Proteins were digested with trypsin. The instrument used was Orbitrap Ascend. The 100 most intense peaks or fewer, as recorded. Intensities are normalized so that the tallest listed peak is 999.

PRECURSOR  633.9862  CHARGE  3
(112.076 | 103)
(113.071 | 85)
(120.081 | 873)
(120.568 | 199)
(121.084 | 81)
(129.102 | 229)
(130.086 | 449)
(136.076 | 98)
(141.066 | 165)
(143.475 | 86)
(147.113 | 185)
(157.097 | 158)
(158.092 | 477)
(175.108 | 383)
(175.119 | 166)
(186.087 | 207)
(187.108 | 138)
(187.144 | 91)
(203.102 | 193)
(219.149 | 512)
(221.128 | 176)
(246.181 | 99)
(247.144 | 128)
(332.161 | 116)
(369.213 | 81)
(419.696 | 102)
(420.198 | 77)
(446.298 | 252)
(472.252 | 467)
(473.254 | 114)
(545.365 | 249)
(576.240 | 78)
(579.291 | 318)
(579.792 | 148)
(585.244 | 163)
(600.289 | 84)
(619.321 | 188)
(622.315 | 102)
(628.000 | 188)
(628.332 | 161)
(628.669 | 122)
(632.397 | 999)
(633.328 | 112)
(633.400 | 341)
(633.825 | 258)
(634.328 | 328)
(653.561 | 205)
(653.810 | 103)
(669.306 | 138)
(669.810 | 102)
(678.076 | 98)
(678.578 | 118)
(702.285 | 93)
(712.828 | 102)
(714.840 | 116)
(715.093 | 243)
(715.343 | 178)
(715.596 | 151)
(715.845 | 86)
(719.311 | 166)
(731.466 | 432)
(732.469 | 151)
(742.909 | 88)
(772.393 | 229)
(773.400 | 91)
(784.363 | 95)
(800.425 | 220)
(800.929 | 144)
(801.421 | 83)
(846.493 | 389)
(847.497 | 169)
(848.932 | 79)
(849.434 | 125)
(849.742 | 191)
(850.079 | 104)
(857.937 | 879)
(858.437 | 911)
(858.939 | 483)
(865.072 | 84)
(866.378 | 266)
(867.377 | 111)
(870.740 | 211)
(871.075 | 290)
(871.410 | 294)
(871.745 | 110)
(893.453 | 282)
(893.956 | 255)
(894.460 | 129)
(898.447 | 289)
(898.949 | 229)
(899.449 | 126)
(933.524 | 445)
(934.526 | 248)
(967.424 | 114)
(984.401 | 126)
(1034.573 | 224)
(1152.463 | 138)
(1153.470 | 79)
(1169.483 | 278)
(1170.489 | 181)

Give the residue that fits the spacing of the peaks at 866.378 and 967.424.
The spacing of 101.046 matches threonine (T), whose residue mass is 101.048.

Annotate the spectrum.
147.11,y1
246.18,y2
446.30,y4
545.37,y5
731.47,y7
846.49,y8
933.52,y9
1034.57,y10
742.91,y13(2+)
800.43,y14(2+)
857.94,y15(2+)
893.45,y16(2+)
186.09,b2
719.31,b6
866.38,b7
967.42,b8
1169.48,b10
585.24,b10(2+)
129.10,y1-18
130.09,y1-17
848.93,y15-18(2+)
702.29,b6-17
1152.46,b10-17
576.24,b10-18(2+)
158.09,a2
187.11,VS internal
120.08,Imm-F
121.08,Imm-F iso1
732.47,y7 iso1
800.93,y14(2+) iso1
847.50,y8 iso1
849.43,y15-18(2+) iso1
858.44,y15(2+) iso1
858.94,y15(2+) iso2
867.38,b7 iso1
893.96,y16(2+) iso1
894.46,y16(2+) iso2
934.53,y9 iso1
1153.47,b10-17 iso1
1170.49,b10 iso1

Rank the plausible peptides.
NADDRFFTSDVSVSLVK
Estimated confidence: high, 99%

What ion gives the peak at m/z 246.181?
The m/z 246.181 peak is y2, meaning the last 2 residues (VK), charge 1+.

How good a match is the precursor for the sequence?
Against the calculated m/z of 633.9864, the error is -0.3 ppm.